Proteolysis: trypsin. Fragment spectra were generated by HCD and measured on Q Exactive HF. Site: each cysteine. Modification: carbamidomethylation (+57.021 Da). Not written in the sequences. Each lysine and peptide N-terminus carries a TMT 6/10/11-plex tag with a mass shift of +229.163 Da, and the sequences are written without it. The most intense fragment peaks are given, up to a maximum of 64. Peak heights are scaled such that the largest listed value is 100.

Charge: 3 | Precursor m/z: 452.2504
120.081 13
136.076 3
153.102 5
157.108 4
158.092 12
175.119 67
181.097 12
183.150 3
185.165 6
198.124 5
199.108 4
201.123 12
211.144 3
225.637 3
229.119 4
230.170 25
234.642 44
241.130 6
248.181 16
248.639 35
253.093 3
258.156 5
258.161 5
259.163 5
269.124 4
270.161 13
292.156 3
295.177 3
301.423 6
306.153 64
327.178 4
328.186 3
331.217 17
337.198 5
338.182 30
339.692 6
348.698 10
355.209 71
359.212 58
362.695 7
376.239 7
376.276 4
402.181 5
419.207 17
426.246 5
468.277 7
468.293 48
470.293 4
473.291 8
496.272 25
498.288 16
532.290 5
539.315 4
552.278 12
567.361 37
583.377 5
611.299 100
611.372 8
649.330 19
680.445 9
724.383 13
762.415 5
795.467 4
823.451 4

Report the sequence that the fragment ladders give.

The precursor appears at m/z 452.2504 with charge 3+; its neutral mass is 1353.729 Da.

Beginning at water plus a proton (19.018), read the y ions from the C-terminus:
y1 175.119: +156.101 = R
y3 419.207: +244.088 = a gap (could be D + E, or M(+15.99) + P, in either order)
y4 532.290: +113.083 = L/I
Taking the last y ion from MH+ leaves 822.45 = a gap that this step does not resolve

Reading from the N-terminal end, the b series starts at a proton (1.007):
b1 359.212: +358.205 = E with the terminal +229.16
b2 496.272: +137.060 = H
b3 611.299: +115.027 = D
b4 724.383: +113.084 = L/I
b5 823.451: +99.068 = V

These steps get as far as EHDLVL[gap 244.088]R, leaving the gaps open. I and L are not distinguished.

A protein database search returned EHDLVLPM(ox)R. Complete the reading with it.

244.088 = PM(ox) (calculated 244.088)
The whole peptide comes to 1353.728 Da, against 1353.729 measured.

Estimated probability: 99%
Peak labels:
- 157.108: y1-H2O+
- 158.092: y1-NH3+
- 175.119: y1+
- 183.150: int(LP-CO)
- 201.123: int(DL-CO)
- 211.144: int(LP)
- 229.119: int(DL)
- 230.170: whole tag
- 248.639: b2++
- 253.093: int(HD)
- 258.156: y2-CH4SO+
- 306.153: b3++
- 328.186: int(DLV)
- 331.217: a1+
- 355.209: y3-CH4SO+
- 359.212: b1+
- 362.695: b4++
- 402.181: y3-NH3+
- 419.207: y3+
- 468.277: a2+
- 468.293: y4-CH4SO+
- 496.272: b2+
- 532.290: y4+
- 567.361: y5-CH4SO+
- 611.299: b3+
- 680.445: y6-CH4SO+
- 724.383: b4+
- 795.467: y7-CH4SO+
- 823.451: b5+